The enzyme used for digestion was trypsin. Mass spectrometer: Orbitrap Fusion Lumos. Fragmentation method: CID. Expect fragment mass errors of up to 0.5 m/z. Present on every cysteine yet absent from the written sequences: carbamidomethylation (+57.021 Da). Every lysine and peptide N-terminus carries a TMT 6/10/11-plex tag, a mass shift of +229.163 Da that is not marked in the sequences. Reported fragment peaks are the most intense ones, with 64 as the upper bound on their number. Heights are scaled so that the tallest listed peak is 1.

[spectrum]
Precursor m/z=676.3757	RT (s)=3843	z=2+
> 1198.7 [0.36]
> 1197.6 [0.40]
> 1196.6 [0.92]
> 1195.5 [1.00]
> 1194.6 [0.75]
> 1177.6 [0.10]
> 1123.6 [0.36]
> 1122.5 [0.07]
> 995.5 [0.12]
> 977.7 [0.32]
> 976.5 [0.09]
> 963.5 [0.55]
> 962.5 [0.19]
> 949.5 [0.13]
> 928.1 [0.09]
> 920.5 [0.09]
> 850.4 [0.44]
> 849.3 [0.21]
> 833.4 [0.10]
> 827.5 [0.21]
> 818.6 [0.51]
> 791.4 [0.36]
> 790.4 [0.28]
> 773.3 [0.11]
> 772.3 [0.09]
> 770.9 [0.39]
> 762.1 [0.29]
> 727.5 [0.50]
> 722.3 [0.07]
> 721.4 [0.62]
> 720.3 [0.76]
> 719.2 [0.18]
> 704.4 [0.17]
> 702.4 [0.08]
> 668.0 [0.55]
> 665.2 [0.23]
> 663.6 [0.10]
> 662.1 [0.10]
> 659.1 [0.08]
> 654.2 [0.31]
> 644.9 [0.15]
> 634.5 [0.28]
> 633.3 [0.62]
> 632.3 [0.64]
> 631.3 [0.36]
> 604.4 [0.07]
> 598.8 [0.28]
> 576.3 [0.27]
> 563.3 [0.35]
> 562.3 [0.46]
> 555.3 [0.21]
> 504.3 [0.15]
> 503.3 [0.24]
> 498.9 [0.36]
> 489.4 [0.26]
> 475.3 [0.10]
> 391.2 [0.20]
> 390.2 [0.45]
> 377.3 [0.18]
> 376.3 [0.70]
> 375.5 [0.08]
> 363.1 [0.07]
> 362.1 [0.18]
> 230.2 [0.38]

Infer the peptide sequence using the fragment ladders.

Neutral precursor mass: 1350.737 Da, from m/z 676.3757 at charge 2+.

y series, read from the C-terminus, beginning at water plus a proton (19.018):
y1 376.3: +357.3 = K(+229.16)
y2 562.3: +186.0 = W
y4 720.3: +158.0 = tentatively A + S, or G + T, order unknown
y5 849.3: +129.0 = E
y6 962.5: +113.2 = L/I
Whole peptide (MH+) minus the last y ion: 389.2 = C(+57.02) with the terminal +229.16

b ladder, starting at 1.007 for a proton, read from the N-terminus:
b1 390.2: +389.2 = C(+57.02) with the terminal +229.16
b2 503.3: +113.1 = L/I
b3 632.3: +129.0 = E
b4 719.2: +86.9 = S
b5 790.4: +71.2 = A
b6 976.5: +186.1 = W
Step from the final b ion to the whole peptide (MH+ - H2O): 357.2 = K(+229.16)

Matched to CLESAWK, 1350.737 Da calc. Note that the steps do not separate L from I.

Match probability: 99%
Fragment matches: 362.1: a1+, 376.3: y1+, 377.3: y1+ 13C, 390.2: b1+, 475.3: a2+, 503.3: b2+, 562.3: y2+, 604.4: a3+, 632.3: b3+, 702.4: y4-H2O+, 719.2: b4+, 720.3: y4+, 772.3: b5-H2O+, 790.4: b5+, 849.3: y5+, 962.5: y6+, 976.5: b6+